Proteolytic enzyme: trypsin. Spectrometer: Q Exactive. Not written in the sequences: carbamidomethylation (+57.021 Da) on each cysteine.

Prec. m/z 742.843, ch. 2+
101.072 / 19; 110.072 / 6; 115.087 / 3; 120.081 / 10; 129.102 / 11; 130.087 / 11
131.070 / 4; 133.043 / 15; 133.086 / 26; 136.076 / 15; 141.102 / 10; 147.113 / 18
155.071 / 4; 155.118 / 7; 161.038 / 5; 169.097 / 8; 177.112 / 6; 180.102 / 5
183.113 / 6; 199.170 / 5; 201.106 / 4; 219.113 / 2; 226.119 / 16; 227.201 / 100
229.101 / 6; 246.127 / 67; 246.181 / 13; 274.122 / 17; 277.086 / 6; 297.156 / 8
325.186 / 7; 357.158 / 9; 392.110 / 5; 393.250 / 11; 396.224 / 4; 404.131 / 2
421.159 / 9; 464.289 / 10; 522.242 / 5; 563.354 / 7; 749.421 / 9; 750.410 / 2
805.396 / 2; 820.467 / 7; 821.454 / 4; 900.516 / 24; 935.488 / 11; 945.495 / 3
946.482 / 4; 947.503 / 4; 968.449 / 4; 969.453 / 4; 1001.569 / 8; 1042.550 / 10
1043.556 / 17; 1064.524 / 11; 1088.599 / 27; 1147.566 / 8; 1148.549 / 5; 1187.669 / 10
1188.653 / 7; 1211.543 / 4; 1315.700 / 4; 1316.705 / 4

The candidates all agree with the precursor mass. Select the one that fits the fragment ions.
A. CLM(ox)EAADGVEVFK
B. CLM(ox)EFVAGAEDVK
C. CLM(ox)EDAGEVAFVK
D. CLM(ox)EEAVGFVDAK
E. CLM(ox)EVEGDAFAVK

Answer: C (CLM(ox)EDAGEVAFVK). The b and y ion matches total 7 for A, 7 for B, 12 for C, 6 for D and 8 for E.

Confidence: 0.99
Peaks accounted for: 147.113 (y1), 246.181 (y2), 393.250 (y3), 464.289 (y4), 563.354 (y5), 749.421 (y7), 820.467 (y8), 935.488 (y9), 1064.524 (y10), 1211.543 (y11), 274.122 (b2), 421.159 (b3), 129.102 (y1-H2O), 130.087 (y1-NH3), 1147.566 (y11-CH4SO), 357.158 (b3-CH4SO), 133.043 (a1), 246.127 (a2), 392.110 (int M(ox)ED), 120.081 (imm. F)
Likely interfering peptide: APQVSTPTLVEVSR (2+), giving 169.097 (b2), 297.156 (b3), 396.224 (b4), 900.516 (y8), 1001.569 (y9), 1088.599 (y10), 1187.669 (y11)